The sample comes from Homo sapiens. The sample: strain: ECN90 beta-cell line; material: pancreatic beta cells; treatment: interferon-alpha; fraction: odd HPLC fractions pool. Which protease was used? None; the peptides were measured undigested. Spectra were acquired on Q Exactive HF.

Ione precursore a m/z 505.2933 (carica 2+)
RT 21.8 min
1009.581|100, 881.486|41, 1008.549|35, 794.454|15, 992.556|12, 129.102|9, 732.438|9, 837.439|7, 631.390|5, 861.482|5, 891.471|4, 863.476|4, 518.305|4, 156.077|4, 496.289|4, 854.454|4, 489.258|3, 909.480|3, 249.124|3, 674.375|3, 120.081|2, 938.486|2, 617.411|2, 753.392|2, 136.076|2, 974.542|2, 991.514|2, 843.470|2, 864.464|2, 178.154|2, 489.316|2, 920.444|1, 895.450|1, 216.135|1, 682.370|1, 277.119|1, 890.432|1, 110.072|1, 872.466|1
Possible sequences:
1. KSYLSRQK (90%)
2. KSYLKGSRA (10%)
More than one sequence is compatible with the scan.
PTMs: none | Share of listed intensity explained: 62% | Backbone bonds with an ion: 5 of 7 | Source protein: Telomerase protein component 1 (TEP1, Q99973) | Position in protein: 1061-1068 | Taxon: Homo sapiens | Order not shown by the fragments: S5-Q7
Fragment annotation (top candidate):
p	1009.581
y7	881.486
y6	794.454
y1-H2O	129.102
y5	631.390
b7	863.476
y4	518.305
p-H2O++	496.289
immonium Y	136.076
y7-NH3	864.464
b2	216.135
Another precursor seems to contribute: ATYGKPVHH (2+), giving y1 156.077, y4 489.258, y6 674.375, y7 837.439, b8 854.454, y8 938.486